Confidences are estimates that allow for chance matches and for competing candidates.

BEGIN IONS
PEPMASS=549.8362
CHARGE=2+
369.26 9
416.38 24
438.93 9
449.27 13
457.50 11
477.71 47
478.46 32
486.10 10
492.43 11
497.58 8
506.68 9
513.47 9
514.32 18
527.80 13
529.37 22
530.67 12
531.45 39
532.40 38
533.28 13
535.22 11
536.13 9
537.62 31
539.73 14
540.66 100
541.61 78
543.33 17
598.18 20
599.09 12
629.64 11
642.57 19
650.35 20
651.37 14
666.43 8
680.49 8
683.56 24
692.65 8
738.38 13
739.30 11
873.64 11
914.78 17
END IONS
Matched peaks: b4-NH3+ = 369.26; y4+ = 416.38; b5+ = 457.50; y5+ = 529.37; precursor-H2O++ = 540.66; y6+ = 642.57; b7+ = 683.56; y9+ = 914.78
Leading candidate: AINSALLGIAR 99%
Formula: C48H87N15O14
Calculated monoisotopic mass: 1097.6557 Da
Explained intensity: 28%
Backbone bonds with an ion: 4 of 10
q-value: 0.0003
Neutral mass: 1097.658 Da
Residues whose order the peaks leave open: A1-I2, N3-A5, G8-R11

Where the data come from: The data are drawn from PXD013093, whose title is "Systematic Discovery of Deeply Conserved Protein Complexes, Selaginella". Taxon: Selaginella moellendorffii. Sample details: run type: fraction series; material: green tissue; extract: native protein extract, size exclusion chromatography; fraction: SEC fraction 06. The sample was digested using trypsin. The mass spectrometer was Orbitrap Fusion Lumos. The fragment scans are low resolution (about ±0.5 m/z).